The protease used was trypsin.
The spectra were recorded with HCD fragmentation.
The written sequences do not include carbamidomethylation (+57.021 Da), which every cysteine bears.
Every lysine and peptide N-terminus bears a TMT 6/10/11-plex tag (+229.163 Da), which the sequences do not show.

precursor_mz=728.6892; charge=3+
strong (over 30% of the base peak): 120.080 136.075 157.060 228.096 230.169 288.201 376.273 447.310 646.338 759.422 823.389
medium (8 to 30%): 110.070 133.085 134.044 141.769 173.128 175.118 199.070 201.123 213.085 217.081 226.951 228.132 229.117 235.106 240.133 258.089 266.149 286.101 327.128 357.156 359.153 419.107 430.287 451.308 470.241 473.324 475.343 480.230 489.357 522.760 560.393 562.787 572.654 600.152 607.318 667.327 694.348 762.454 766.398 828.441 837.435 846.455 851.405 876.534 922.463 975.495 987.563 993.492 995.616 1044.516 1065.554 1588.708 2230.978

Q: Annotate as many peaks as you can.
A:
- y1+, 175.118
- y2+, 288.201
- y5+, 607.318
- y6+, 694.348
- y7+, 823.389
- y8+, 922.463
- y9+, 993.492
- b4+, 646.338
- b5+, 759.422
- b6+, 846.455
- b7+, 975.495
- b6-H2O+, 828.441
- b8-H2O+, 1044.516
- Imm-F, 120.080
- whole tag, 230.169

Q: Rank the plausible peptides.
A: MAVDISESEAVESGFDIR
Probability correct: 99%

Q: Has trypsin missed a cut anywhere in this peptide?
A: No missed cleavages.

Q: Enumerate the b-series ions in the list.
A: b4, b5, b6 and b7.